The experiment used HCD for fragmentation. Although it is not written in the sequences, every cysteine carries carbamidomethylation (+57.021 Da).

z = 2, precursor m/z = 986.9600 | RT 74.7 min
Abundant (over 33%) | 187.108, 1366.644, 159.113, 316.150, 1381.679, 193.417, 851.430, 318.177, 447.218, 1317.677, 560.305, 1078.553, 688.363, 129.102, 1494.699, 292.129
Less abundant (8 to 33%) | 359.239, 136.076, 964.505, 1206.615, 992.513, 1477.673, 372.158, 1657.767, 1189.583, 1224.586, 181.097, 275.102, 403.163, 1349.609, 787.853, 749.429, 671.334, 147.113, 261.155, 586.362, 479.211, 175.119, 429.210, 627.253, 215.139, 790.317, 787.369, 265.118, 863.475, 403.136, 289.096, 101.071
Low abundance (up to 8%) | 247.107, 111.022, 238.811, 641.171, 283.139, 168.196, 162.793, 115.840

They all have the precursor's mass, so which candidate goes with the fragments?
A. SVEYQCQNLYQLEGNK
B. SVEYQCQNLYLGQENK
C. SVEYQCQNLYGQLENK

Best fit: A

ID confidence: secure, 99%
Interpreted peaks:
101.071 Q immonium
129.102 y1-H2O
136.076 Y immonium
147.113 y1
159.113 a2
187.108 b2
261.155 y2
289.096 internal-QC
292.129 internal-YQ
316.150 b3
318.177 y3
403.136 internal-CQN
429.210 y4-H2O
447.218 y4
479.211 b4
560.305 y5
671.334 y6-NH3
688.363 y6
851.430 y7
964.505 y8
1078.553 y9
1189.583 y10-NH3
1206.615 y10
1349.609 y11-NH3
1366.644 y11
1477.673 y12-NH3
1494.699 y12
1657.767 y13